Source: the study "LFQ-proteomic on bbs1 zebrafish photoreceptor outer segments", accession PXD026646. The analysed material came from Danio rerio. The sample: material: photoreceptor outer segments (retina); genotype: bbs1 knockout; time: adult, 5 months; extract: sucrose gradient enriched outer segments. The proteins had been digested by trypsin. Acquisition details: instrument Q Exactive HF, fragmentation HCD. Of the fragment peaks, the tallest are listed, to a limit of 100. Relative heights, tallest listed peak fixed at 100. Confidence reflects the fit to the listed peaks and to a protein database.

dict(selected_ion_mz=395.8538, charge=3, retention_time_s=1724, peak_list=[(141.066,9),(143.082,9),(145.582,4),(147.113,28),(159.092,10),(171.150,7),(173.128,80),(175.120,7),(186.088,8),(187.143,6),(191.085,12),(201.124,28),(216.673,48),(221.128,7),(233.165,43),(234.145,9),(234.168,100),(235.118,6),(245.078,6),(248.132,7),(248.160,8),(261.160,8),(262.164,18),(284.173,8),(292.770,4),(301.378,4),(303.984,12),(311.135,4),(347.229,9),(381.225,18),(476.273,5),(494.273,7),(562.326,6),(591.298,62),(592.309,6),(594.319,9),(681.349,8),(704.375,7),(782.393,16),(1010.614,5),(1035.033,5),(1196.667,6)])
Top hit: ANSMTWNPHK
Confidence in the match: 90%
Other candidates: none
PTMs: none
Chemical formula: C51H76N16O15S
Theoretical neutral mass: 1184.5397 Da
Error: -0.1 ppm
Intensity explained: 14%
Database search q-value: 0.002
From protein: Glutamate decarboxylase 2 (gad2, F1R9E8)
Residues: 385-394
Protein's organism: Danio rerio
Measured neutral mass: 1184.540 Da
Assignments: y1 (147.113); Imm-W (159.092); b2 (186.088); y2 (284.173); y3 (381.225); y5 (681.349); y6 (782.393)